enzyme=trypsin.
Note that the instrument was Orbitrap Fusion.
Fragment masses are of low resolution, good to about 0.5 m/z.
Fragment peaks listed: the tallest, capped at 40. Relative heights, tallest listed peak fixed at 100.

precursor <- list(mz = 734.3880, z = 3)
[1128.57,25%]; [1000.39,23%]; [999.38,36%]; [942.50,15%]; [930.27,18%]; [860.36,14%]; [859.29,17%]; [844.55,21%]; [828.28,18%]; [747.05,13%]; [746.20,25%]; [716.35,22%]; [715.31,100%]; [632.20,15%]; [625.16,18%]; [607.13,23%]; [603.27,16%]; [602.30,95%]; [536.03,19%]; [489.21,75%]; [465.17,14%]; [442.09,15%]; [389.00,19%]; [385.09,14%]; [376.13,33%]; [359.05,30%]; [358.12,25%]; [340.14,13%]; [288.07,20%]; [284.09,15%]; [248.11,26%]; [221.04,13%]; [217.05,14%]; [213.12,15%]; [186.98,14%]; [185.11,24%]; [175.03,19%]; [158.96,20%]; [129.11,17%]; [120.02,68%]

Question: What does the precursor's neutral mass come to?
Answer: 2200.142 Da, obtained as 3 × (m/z − 1.00728).

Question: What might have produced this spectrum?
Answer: ASFTFAFDSVEGNLLLIQTK
Confidence in the match: high
Also possible: none

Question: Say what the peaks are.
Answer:
120.02: imm. F
158.96: b2
248.11: y2
288.07: b3-H2O
358.12: y3-H2O or y6++
359.05: y3-NH3
376.13: y3
389.00: b4-H2O
489.21: y4
602.30: y5
603.27: y5 M+1
607.13: b6-H2O
625.16: b6
715.31: y6 or y13++
859.29: a8
942.50: y8
999.38: y9
1000.39: y9 M+1
1128.57: y10

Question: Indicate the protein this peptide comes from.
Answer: GM01970p (Rrp46, Q95TW1, Drosophila melanogaster), residues 165 to 184.

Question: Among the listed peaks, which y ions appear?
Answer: y2, y3, y4, y5, y8, y9 and y10.

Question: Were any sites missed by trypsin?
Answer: Missed sites: 0.

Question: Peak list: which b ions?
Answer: b2 and b6.